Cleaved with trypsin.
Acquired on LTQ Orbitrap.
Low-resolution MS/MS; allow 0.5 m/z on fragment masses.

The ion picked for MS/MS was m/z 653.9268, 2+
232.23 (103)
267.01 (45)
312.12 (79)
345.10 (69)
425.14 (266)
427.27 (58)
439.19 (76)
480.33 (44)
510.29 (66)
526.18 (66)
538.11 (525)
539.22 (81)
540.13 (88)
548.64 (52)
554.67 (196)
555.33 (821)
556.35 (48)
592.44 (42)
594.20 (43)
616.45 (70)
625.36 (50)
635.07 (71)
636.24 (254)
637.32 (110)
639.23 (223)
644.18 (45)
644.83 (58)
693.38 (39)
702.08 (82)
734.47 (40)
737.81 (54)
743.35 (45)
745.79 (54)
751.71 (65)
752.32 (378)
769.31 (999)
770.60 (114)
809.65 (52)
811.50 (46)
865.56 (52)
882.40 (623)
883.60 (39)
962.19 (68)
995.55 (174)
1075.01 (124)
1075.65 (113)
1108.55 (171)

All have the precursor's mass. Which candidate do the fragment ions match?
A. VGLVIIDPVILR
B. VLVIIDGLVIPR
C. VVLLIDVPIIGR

VVLLIDVPIIGR, option C. Matched b and y ions by option: 0 for A, 6 for B and 14 for C.

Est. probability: 99%
Fragment annotation: 312.12: b3, 345.10: y3, 425.14: b4, 510.29: a5, 538.11: b5 or y5-NH3, 554.67: y10++, 555.33: y5, 556.35: y5 M+1, 625.36: a6, 636.24: b6-NH3 or y6-H2O, 644.83: precursor-H2O++, 734.47: b7-H2O, 752.32: b7, 769.31: y7, 882.40: y8, 883.60: y8 M+1, 995.55: y9, 1075.65: b10, 1108.55: y10